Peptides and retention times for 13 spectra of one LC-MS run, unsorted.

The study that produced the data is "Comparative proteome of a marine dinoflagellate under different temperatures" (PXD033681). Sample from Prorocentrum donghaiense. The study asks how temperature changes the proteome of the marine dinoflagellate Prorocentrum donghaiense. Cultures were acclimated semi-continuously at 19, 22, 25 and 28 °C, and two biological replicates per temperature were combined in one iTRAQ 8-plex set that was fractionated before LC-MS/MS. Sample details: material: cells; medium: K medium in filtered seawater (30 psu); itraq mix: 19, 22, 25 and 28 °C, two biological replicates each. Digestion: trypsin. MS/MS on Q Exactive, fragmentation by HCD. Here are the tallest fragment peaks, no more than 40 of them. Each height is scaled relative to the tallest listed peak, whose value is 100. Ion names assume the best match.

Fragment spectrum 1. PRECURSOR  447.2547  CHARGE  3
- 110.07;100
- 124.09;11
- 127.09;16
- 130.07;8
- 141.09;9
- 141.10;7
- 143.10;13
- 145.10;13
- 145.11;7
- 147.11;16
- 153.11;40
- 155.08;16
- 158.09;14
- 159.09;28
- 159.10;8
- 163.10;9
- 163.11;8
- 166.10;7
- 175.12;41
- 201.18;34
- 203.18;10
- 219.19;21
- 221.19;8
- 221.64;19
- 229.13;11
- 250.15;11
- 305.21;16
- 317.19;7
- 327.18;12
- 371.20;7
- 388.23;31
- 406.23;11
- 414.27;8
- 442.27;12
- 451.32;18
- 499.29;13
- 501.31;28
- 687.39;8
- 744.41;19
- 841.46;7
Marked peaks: immonium H (110.07); GP-CO internal (127.09); GP internal (155.08); y1-NH3 (158.09); immonium W (159.09); y1 (175.12); b1(2+) (221.64); y2-NH3 (229.13); b2(2+) (250.15); whole tag (305.21); y3 (317.19); b4(2+) (327.18); y4-NH3 (371.20); y4 (388.23); a1 (414.27); b1 (442.27); b2 (499.29); y5 (501.31); y6 (687.39); y7 (744.41); y8 (841.46)
Rank 1: (itraq8)-HGPGWIAAAR
Confidence: confident
Also possible: nothing close
Retention time: 15.2 min

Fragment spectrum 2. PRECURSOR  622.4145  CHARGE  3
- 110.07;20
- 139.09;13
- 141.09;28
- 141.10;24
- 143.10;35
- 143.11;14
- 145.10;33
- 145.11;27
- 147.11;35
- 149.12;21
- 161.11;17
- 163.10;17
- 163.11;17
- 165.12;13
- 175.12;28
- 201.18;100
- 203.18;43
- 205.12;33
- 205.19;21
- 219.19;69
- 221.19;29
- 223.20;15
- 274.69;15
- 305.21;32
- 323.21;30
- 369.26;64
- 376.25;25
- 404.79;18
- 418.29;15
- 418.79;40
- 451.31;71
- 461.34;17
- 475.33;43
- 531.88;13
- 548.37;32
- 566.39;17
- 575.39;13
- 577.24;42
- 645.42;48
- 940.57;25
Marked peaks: y2(2+) (274.69); whole tag (305.21); y3(2+) (323.21); b1(2+) (369.26); b2(2+) (418.79); y1 (451.31); b3(2+) (475.33); b4(2+) (531.88); y2 (548.37); b5-H2O(2+) (566.39); b5(2+) (575.39); y3 (645.42)
Rank 1: (itraq8)-K(itraq8)VIISAPPK(itraq8)
Confidence: confident
Also possible: nothing close
Retention time: 21.8 min

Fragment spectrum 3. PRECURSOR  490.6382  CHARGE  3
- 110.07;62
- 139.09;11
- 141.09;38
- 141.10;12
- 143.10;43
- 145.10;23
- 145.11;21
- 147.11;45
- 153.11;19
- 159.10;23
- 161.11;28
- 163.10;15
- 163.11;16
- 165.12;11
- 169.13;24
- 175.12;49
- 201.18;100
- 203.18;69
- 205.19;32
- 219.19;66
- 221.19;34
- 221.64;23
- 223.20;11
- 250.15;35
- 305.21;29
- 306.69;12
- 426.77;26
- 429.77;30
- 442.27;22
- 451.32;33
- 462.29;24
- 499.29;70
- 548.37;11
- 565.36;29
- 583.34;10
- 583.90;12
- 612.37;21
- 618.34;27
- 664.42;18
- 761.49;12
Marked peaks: immonium H (110.07); b1(2+) (221.64); b2(2+) (250.15); whole tag (305.21); b3(2+) (306.69); y5(2+) (429.77); b1 (442.27); y1 (451.32); b2 (499.29); y2 (565.36); b3 (612.37); y3 (664.42)
Rank 1: (itraq8)-HGIPPVNK(itraq8)
Confidence: confident
Also possible: nothing close
Retention time: 14.5 min

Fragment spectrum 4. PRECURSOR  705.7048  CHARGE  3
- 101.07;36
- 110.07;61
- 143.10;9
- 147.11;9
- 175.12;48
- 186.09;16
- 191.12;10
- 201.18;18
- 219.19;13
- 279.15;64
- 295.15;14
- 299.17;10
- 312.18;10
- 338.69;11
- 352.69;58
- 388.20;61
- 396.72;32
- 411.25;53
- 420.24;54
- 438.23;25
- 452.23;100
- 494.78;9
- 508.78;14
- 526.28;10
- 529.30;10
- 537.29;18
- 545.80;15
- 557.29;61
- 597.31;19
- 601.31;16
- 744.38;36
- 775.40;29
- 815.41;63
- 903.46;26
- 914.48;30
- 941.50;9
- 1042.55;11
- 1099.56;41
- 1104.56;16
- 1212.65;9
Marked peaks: immonium Q (101.07); immonium H (110.07); y1 (175.12); GQ internal (186.09); b2(2+) (279.15); y2-NH3 (295.15); QIG internal (299.17); y2 (312.18); b3(2+) (352.69); b4(2+) (388.20); y3 (411.25); b1 (420.24); b5(2+) (452.23); b6(2+) (508.78); y4 (526.28); a2 (529.30); b7(2+) (537.29); b2 (557.29); y5 (597.31); b8(2+) (601.31); y6 (744.38); b4 (775.40); y7 (815.41); b5 (903.46); y8 (914.48); y9 (1042.55); y10 (1099.56); y11 (1212.65)
Rank 1: (itraq8)-DHFAQIGQVAFADVHR
Confidence: confident
Also possible: nothing close
Retention time: 43.3 min

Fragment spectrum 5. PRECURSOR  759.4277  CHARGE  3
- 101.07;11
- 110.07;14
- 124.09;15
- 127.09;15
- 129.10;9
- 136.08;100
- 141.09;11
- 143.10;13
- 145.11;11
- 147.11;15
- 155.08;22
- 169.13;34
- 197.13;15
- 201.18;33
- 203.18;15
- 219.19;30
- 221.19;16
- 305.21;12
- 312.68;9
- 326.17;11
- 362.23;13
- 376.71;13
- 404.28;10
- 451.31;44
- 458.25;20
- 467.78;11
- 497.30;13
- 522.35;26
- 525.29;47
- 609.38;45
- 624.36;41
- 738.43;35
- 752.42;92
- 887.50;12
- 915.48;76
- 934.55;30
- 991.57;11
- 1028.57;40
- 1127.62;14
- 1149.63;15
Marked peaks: immonium Q (101.07); GP-CO internal (127.09); immonium Y (136.08); GP internal (155.08); PV-CO internal (169.13); PV internal (197.13); whole tag (305.21); PVE internal (326.17); b1 (362.23); y1 (451.31); y6(2+) (467.78); a2 (497.30); y2 (522.35); b2 (525.29); y3 (609.38); b3 (624.36); y4 (738.43); b4 (752.42); b5 (915.48); y6 (934.55); y7 (991.57); b6 (1028.57); b7 (1127.62); y9 (1149.63)
Rank 1: (itraq8)-GYVQYIVGTGPVESAK(itraq8)
Confidence: confident
Also possible: nothing close
Retention time: 48.6 min

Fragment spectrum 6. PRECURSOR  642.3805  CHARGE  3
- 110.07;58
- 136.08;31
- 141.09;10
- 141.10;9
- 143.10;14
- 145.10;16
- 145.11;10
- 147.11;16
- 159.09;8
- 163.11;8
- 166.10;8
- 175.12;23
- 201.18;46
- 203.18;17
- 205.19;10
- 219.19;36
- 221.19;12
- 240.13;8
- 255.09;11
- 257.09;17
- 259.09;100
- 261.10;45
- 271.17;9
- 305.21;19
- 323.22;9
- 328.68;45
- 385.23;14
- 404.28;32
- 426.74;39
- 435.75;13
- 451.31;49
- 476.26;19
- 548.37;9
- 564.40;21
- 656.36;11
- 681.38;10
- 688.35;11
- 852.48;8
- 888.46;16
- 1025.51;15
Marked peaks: immonium H (110.07); immonium Y (136.08); b2(2+) (271.17); whole tag (305.21); b3(2+) (328.68); b4(2+) (385.23); b1 (404.28); b5-H2O(2+) (426.74); b5(2+) (435.75); y1 (451.31); y2 (564.40); b3 (656.36); b5-H2O (852.48)
Rank 1: (itraq8)-VHDLTINTYLK(itraq8)
Confidence: confident
Also possible: nothing close
Retention time: 42.5 min

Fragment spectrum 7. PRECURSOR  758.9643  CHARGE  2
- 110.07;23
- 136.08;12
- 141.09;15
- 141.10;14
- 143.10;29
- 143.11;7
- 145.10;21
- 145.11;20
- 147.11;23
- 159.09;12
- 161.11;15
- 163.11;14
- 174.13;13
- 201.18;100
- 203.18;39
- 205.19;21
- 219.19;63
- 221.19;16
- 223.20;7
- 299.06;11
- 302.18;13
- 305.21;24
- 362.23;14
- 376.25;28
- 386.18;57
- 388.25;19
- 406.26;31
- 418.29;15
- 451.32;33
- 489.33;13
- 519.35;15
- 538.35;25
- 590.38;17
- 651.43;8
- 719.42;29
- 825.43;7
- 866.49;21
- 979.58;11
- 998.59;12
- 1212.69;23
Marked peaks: whole tag (305.21); b1 (406.26); y1 (451.32); b2 (519.35); y2 (538.35); b3 (590.38); y3 (651.43); b4 (719.42); b5 (866.49); b6 (979.58); y6 (998.59)
Rank 1: (itraq8)-TLAEFLSK(itraq8)
Confidence: confident
Also possible: nothing close
Retention time: 53.6 min

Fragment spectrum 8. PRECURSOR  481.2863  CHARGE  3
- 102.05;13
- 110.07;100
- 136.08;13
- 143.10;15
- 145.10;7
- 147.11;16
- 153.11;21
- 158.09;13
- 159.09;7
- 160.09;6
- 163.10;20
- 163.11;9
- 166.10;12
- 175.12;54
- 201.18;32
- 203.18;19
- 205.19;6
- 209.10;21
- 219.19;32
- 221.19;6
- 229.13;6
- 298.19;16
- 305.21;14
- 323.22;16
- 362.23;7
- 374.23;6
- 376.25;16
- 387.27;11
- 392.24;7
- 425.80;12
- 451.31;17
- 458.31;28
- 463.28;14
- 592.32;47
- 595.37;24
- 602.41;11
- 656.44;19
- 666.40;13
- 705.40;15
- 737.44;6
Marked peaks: immonium E (102.05); immonium H (110.07); y1-NH3 (158.09); y1 (175.12); AH internal (209.10); y5(2+) (298.19); whole tag (305.21); y3 (387.27); b1 (392.24); y4 (458.31); b2 (463.28); b3 (592.32); y5 (595.37); y6 (666.40); b4 (705.40); y7 (737.44)
Rank 1: (itraq8)-SAELAAHALVR
Confidence: confident
Also possible: nothing close
Retention time: 26.4 min

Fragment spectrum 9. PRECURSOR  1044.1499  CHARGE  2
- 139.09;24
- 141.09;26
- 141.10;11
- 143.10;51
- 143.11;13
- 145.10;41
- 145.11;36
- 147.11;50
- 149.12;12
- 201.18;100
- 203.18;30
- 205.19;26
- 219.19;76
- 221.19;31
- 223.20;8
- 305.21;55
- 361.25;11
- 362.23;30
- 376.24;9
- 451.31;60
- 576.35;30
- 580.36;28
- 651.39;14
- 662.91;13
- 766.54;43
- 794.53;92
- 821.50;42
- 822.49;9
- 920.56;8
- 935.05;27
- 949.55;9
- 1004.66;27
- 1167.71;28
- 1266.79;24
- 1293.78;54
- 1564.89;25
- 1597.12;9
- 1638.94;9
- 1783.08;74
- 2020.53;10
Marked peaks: whole tag (305.21); b1 (362.23); y1 (451.31); y2 (580.36); y3 (651.39); a2 (766.54); b2 (794.53); y5 (821.50); y6 (920.56); b4 (1004.66); b5 (1167.71); b6 (1266.79); y9 (1293.78)
Rank 1: (itraq8)-GK(itraq8)PLYVGLAEK(itraq8)
Confidence: confident
Also possible: nothing close
Retention time: 32.5 min

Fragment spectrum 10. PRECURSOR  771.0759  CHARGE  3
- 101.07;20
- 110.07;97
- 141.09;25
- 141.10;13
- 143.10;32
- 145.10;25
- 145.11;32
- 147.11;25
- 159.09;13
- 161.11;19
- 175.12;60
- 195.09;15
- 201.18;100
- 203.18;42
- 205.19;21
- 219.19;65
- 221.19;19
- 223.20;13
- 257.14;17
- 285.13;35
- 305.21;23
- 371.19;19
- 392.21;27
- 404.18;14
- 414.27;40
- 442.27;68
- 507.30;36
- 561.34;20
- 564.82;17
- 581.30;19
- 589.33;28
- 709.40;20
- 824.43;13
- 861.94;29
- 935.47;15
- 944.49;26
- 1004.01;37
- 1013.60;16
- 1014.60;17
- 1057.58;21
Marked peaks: immonium H (110.07); immonium W (159.09); y1 (175.12); HG internal (195.09); FH-CO internal (257.14); FH internal (285.13); whole tag (305.21); b4(2+) (392.21); a1 (414.27); b1 (442.27); y6(2+) (507.30); a2 (561.34); y7(2+) (564.82); y5 (581.30); b2 (589.33); y12(2+) (861.94); y13(2+) (935.47); y6 (1013.60); y6 13C (1014.60)
Rank 1: (itraq8)-HFHGVWDDK(itraq8)GTFTR
Confidence: confident
Also possible: nothing close
Retention time: 27.5 min

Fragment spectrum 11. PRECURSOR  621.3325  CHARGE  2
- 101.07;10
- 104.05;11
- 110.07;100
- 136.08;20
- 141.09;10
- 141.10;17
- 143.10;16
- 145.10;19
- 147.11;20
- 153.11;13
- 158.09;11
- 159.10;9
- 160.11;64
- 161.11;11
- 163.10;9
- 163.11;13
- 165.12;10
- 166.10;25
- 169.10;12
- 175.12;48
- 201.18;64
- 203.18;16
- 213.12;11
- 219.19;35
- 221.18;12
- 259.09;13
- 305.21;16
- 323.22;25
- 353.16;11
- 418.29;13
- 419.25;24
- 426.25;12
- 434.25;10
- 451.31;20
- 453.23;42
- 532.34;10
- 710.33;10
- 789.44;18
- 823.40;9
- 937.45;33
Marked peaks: immonium M (104.05); y1-NH3 (158.09); y1 (175.12); whole tag (305.21); b1 (419.25); y3 (453.23); b2 (532.34); y6 (710.33); b5 (789.44); y7 (823.40)
Rank 1: (itraq8)-NLAADFMR
Confidence: probable
Also possible: nothing close
Retention time: 41.1 min

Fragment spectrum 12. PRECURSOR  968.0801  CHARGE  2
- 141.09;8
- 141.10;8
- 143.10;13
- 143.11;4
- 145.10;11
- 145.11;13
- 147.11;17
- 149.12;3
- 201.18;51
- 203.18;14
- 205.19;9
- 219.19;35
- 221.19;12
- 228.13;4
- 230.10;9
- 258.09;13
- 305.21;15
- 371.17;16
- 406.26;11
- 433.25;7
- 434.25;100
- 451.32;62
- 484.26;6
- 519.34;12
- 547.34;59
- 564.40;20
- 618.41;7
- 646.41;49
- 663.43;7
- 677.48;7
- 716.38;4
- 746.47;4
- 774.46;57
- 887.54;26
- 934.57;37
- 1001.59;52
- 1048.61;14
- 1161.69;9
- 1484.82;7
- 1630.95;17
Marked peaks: VQ internal (228.13); PC(cam)-CO internal (230.10); PC(cam) internal (258.09); whole tag (305.21); PC(cam)L internal (371.17); a1 (406.26); b1 (434.25); y1 (451.32); PC(cam)LI internal (484.26); a2 (519.34); b2 (547.34); y2 (564.40); a3 (618.41); b3 (646.41); y3 (677.48); a4 (746.47); b4 (774.46); b5 (887.54); y5 (934.57); b6 (1001.59); y6 (1048.61); y7 (1161.69); b10 (1484.82)
Rank 1: (itraq8)-EIVQLNPC(cam)LIK(itraq8)
Confidence: confident
Also possible: nothing close
Retention time: 50.4 min

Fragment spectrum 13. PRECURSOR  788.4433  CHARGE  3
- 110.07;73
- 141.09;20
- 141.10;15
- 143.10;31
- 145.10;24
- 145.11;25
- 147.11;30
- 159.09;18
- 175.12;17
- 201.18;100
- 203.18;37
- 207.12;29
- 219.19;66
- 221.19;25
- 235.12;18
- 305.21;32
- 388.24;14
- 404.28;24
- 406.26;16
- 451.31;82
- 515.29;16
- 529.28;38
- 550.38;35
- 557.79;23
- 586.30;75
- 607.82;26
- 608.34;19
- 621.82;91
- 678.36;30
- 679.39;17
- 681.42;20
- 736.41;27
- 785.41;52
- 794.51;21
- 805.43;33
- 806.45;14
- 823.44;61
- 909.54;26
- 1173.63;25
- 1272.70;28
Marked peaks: immonium H (110.07); PH-CO internal (207.12); PH internal (235.12); whole tag (305.21); b1 (406.26); y1 (451.31); b8(2+) (529.28); y2 (550.38); b9(2+) (557.79); b10(2+) (586.30); b11(2+) (621.82); b12(2+) (678.36); b4 (679.39); y3 (681.42); b5 (736.41); b14(2+) (785.41); y4 (794.51); b6-H2O (805.43); b6 (823.44); y5 (909.54)
Rank 1: (itraq8)-TTTAGSPHGGALVDLMVK(itraq8)
Confidence: confident
Also possible: nothing close
Retention time: 42.3 min